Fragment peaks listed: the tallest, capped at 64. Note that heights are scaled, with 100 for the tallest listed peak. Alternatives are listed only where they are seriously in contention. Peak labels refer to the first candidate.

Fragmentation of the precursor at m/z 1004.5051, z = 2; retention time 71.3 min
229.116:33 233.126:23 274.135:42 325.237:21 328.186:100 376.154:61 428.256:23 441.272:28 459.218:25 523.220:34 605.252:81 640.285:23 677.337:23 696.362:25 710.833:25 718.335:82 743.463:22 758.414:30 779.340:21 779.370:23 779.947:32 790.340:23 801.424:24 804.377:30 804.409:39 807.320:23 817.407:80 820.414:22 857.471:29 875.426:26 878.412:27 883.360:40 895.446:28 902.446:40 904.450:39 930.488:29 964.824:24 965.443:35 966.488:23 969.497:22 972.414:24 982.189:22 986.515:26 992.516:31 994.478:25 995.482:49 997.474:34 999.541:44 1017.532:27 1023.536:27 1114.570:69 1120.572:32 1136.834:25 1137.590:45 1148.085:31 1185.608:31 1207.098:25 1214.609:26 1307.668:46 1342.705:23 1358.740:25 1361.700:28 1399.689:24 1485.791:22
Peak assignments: 605.252 (y5); 718.335 (y6 +L); 817.407 (y7 +V); 930.488 (y8 +L); 1485.791 (y13); 376.154 (b3 +M[Oxidation]ID); 523.220 (b4 +F); 779.340 (b6 +QQ); 878.412 (b7 +V); 965.443 (b8 +S); 328.186 (int VLD); 441.272 (int LVLD)
Proposed peptide: M[Oxidation]IDFQQVSLLVLDEADR
Assignment confidence: 0.99
PTMs: oxidation on M1
Calculated mass: 2006.9983 Da
Precursor mass error: -1.3 ppm
Observed mass: 2006.996 Da
Residues whose order the peaks leave open: M1-D3, D13-R17

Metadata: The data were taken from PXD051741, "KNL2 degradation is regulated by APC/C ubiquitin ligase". Taxon: Arabidopsis thaliana. Experimental condition: extract: IgG bead affinity purification, in-gel tryptic digest. Proteins were subjected to digestion with trypsin. Recorded on maXis.